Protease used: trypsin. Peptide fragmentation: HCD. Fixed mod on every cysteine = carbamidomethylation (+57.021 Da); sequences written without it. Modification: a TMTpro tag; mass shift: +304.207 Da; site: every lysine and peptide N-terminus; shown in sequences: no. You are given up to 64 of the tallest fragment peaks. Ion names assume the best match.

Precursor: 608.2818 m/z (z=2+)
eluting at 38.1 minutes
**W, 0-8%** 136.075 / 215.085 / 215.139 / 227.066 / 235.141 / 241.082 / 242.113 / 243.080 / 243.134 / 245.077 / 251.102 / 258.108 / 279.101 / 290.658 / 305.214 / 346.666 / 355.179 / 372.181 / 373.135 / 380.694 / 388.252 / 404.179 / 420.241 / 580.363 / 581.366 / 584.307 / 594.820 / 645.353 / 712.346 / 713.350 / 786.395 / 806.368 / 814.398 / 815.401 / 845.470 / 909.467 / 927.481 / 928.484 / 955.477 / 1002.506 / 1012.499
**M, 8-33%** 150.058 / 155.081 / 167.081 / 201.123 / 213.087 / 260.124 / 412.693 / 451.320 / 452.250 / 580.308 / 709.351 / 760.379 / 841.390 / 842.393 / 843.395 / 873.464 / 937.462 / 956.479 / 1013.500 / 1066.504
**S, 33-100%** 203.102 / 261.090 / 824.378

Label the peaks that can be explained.
150.058: y1
279.101: y2
452.250: b1
580.308: b2
709.351: b3
824.378: b4
937.462: b5
1066.504: b6
261.090: y2-H2O
645.353: b3-CH4SO
760.379: b4-CH4SO
806.368: b4-H2O
873.464: b5-CH4SO
1002.506: b6-CH4SO
909.467: a5
373.135: int. QED
305.214: intact tag

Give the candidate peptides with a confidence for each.
M(+15.99)QEDIEM
Probability: 99%
Alternatives: -

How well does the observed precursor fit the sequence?
We calculate m/z 608.2815, so the error is +0.6 ppm.

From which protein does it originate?
Excitatory amino acid transporter 2 (Slc1a2, P43006), residues 509 to 515 (shared; other genes: 2).

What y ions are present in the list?
y1 and y2.